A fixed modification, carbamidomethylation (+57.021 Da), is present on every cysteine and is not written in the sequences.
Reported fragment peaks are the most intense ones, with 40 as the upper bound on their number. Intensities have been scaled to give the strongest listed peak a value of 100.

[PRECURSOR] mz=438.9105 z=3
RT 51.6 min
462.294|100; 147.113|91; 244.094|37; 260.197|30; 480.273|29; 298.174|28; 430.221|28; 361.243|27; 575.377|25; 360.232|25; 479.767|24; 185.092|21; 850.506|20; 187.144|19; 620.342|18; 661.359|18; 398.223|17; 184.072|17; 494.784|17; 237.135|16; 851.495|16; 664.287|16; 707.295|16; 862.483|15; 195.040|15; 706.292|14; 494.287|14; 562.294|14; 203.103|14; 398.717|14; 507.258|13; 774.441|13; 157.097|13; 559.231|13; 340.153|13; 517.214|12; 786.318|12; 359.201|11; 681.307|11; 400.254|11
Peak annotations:
462.294  y4
147.113  y1
260.197  y2
361.243  y3
575.377  y5
850.506  y7
494.287  y8^2
Peptide call: NNVHQFITTIK (confident, 99%)
PTMs: none
Calculated mass: 1313.7092 Da
Precursor mass error: +0.4 ppm
Bond coverage: 7 of 10
Observed mass: 1313.710 Da

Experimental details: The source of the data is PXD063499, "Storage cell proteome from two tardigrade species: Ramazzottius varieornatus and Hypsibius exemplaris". Organisms in this study: Ramazzottius varieornatus and Hypsibius exemplaris. Recorded for this sample: material: storage cells; treatment: starved 48 h. Proteins were subjected to digestion with trypsin. Instrument = Orbitrap Exploris 480; fragmentation = HCD.